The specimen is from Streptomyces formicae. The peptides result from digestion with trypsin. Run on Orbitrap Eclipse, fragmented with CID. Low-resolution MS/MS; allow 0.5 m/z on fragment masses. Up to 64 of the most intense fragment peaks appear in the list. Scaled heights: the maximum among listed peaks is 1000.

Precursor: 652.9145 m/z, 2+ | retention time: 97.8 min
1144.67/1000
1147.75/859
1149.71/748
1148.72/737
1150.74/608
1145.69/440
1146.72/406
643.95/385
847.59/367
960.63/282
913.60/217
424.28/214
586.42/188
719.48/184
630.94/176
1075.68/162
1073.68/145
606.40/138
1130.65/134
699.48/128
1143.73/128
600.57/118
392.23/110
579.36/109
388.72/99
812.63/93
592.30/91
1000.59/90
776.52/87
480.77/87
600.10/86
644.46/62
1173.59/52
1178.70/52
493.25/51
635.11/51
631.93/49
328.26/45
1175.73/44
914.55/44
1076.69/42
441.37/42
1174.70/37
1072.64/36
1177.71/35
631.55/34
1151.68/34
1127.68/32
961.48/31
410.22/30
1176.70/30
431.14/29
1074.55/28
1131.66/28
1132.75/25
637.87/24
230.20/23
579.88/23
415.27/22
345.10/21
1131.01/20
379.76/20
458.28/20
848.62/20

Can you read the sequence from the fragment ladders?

The precursor sits at m/z 652.9145 with charge 2+, so the neutral mass is 1303.814 Da.

The y series goes from the C-terminus, and its starting value is water plus a proton (19.018):
y? 345.10: +326.08 = a mass that would fit Y + Y
y? 458.28: +113.18 = L/I
y? 586.42: +128.14 = a gap that fits Q, or A + G (order open)
y? 699.48: +113.06 = L/I
y? 812.63: +113.15 = L/I
y? 913.60: +100.97 = T
Subtract the last y ion from the whole peptide (MH+): 391.22 = S with the terminal +304.21

The b-ion series, read from the N-terminus, with a start of 1.007 (one proton):
b1 392.23: +391.22 = S with the terminal +304.21
b2 493.25: +101.02 = T
b3 606.40: +113.15 = L/I
b4 719.48: +113.08 = L/I
b5 776.52: +57.04 = G
b6 847.59: +71.07 = A
b7 960.63: +113.04 = L/I
b8 1073.68: +113.05 = L/I
b9 1130.65: +56.97 = G
Last b -> MH+ - H2O (whole peptide): 156.16 = R

The peptide matched here is [TMTpro]-STLLGALLGR; its mass is calculated as 1303.815 Da. The masses do not tell L from I, so that choice is not read from the ladders.

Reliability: very strong
Peak annotations: parent-H2O++ at 643.95, b6 at 847.59, b7 at 960.63, y9 at 913.60, y6 at 586.42, b4 at 719.48, b8 at 1073.68, b3 at 606.40, b9 at 1130.65, y7 at 699.48, b1 at 392.23, y8 at 812.63, b5 at 776.52, b2 at 493.25, y3-NH3 at 328.26, y9 isotope at 914.55, y4-NH3 at 441.37, b7 isotope at 961.48, b8 isotope at 1074.55, y3 at 345.10, y4 at 458.28, b6 isotope at 848.62